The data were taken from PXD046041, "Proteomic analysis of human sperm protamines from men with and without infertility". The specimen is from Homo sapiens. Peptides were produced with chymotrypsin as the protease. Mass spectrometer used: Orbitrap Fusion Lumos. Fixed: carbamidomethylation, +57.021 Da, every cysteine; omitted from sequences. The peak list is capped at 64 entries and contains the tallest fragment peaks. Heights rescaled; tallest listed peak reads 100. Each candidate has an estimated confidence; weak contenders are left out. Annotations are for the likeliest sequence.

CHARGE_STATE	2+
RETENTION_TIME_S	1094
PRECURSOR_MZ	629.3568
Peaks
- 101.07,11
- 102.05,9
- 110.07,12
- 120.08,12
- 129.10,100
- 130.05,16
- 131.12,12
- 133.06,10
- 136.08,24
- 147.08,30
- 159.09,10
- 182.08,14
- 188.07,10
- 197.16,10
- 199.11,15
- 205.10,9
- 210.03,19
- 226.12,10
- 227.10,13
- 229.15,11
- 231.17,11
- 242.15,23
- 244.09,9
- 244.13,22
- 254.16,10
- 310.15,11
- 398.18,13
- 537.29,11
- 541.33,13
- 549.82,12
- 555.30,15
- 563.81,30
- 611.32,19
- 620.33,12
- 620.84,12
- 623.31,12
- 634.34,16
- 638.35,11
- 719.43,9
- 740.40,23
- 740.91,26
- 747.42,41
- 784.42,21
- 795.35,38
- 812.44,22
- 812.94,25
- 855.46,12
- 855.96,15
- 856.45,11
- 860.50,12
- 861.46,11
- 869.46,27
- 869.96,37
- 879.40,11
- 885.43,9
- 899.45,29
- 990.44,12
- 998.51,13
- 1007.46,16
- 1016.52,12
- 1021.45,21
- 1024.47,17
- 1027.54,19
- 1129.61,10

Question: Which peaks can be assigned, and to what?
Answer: 231.17: y2 | 1016.52: y9 | 1129.61: y10 | 541.33: b5 | 784.42: b7 | 899.45: b8 | 1027.54: b9 | 563.81: b10++ | 998.51: y9-H2O | 638.35: b6-NH3 | 555.30: b10-NH3++ | 620.84: prec-NH3++ | 102.05: Imm-E

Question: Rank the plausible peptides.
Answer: KIDALNEN[Deamidated]KVL
Probability: 95%
Other contenders: none in contention

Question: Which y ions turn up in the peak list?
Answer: y2, y9 and y10.

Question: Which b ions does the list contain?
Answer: b5, b7, b8, b9 and b10.